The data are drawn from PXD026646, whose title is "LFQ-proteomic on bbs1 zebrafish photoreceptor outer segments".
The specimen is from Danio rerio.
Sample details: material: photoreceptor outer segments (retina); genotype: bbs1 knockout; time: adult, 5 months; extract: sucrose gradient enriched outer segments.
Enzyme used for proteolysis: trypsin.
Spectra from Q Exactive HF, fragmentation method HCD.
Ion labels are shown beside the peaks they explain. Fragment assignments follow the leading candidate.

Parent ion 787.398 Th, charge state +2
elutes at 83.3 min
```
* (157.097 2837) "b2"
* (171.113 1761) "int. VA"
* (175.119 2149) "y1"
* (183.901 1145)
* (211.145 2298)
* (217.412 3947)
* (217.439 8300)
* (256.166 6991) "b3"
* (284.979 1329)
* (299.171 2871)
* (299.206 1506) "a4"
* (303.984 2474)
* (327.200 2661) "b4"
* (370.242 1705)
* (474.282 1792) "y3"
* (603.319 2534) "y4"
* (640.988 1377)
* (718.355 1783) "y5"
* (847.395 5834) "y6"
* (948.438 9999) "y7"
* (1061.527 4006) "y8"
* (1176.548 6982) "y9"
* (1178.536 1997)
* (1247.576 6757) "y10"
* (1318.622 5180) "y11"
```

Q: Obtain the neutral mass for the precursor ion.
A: (m/z − 1.00728) × 2 = 1572.781 Da.

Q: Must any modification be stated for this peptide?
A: No, nothing to report.

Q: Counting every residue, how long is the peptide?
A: The peptide is 14 residues long.

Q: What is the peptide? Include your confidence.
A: GVVAADLTEDELWR
ID confidence: 99%
Competing matches: none in contention

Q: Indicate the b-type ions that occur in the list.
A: b2, b3 and b4.